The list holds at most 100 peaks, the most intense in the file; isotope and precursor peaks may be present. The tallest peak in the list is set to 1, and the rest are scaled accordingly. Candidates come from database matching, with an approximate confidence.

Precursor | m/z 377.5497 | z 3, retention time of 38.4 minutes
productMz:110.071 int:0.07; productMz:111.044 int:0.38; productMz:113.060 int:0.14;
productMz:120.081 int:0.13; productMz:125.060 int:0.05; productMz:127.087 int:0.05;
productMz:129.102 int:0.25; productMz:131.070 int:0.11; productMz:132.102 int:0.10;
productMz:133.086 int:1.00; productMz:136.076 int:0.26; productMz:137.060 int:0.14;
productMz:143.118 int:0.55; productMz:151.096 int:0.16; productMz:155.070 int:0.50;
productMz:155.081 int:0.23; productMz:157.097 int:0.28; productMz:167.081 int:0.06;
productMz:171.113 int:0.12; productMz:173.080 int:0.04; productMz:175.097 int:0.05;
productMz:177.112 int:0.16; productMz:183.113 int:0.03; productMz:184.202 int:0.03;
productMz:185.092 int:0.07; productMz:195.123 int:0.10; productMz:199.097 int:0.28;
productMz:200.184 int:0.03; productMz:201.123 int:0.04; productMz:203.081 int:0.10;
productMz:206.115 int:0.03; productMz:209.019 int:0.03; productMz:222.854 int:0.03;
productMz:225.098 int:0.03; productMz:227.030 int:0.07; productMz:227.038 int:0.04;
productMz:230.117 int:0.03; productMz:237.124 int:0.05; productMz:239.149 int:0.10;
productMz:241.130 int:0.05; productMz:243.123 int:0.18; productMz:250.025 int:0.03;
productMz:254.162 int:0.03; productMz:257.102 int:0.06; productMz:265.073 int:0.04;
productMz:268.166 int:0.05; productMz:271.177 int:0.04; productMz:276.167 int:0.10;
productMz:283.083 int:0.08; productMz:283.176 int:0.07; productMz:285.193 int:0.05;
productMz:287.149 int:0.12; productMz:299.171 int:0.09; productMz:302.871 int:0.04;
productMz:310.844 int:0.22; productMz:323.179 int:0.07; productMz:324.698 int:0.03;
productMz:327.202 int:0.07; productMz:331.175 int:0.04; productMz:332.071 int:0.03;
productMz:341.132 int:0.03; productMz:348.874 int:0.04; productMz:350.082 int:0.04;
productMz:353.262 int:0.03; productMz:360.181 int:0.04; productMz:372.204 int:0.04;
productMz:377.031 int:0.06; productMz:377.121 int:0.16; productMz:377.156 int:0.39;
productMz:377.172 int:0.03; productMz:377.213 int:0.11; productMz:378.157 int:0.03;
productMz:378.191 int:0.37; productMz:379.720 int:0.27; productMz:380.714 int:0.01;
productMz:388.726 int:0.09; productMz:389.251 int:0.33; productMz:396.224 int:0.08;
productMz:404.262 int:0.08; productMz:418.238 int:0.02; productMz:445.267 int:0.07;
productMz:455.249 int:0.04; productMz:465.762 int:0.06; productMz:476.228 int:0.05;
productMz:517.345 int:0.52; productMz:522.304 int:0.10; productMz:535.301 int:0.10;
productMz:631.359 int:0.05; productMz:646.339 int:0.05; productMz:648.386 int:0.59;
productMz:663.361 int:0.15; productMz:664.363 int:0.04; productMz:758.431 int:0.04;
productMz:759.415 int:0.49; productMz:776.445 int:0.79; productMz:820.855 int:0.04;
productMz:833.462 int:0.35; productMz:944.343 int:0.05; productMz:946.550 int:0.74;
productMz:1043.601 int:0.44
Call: SPGIQMKTRL
Match confidence: high
Molecular formula: C48H87N15O14S | Theoretical neutral mass: 1129.6278 Da | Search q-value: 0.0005 | Order not shown by the fragments: T8-R9
What each peak is:
776.45  y6
946.55  y8
648.39  y5
517.35  y4
759.42  y6-17
1043.60  y9
389.25  y3
157.10  a2
379.72  y6-18^2+
132.10  y1
522.30  y9^2+
388.73  y6^2+
299.17  internal GIQ
396.22  internal PGIQ
445.27  y7^2+
185.09  b2
167.08  b2-18
268.17  internal PGI
631.36  y5-17
758.43  y6-18
271.18  y2-17
324.70  y5^2+

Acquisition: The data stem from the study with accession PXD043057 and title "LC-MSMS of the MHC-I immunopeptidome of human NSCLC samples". The sample is from Homo sapiens. Conditions of this sample: material: lung tumor tissue; clinical group: non-small cell lung carcinoma; extract: MHC class I immunoprecipitation (W6/32), eluted peptides. The peptides went into the measurement without being digested by a protease. Mass spectrometer used: orbitrap.